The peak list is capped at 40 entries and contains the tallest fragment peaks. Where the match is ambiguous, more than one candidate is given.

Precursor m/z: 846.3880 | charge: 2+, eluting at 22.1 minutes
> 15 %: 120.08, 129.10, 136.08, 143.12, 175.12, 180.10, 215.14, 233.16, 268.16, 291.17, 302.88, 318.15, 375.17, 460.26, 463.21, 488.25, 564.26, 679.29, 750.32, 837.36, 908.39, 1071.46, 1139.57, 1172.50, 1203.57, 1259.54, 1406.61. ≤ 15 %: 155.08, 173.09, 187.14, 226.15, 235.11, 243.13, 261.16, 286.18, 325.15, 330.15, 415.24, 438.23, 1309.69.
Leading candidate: ATLFSTYASADTGDSGK
P(correct): 0.99
Other contenders: n/a
Modified residues: none; Molecular formula: C72H110N18O29; Monoisotopic mass: 1690.7686 Da; Cleavages seen: 12 of 16; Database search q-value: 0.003; Measured neutral mass: 1690.761 Da; Residues the ladder does not order: A1-T2, G13-D14, S15-K17
Annotation: 291.17 y_3+, 463.21 y_5+, 564.26 y_6+, 679.29 y_7+, 750.32 y_8+, 837.36 y_9+, 908.39 y_10+, 1071.46 y_11+, 1172.50 y_12+, 1259.54 y_13+, 1406.61 y_14+, 173.09 b_2+, 286.18 b_3+, 129.10 y_1-H2O+, 155.08 b_2-H2O+, 268.16 b_3-H2O+, 415.24 b_4-H2O+, 187.14 int(TL-CO), 215.14 int(TL), 233.16 int(LF-CO), 235.11 int(FS), 261.16 int(LF), 120.08 Imm-F, 136.08 Imm-Y

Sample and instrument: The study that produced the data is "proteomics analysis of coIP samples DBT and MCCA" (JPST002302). The biological material was derived from Mus musculus. Sample details: genotype: wild type; treatment: anti-MCCA antibody pull-down. Protease used: trypsin. Instrument used: Q Exactive. Fragmentation used: HCD.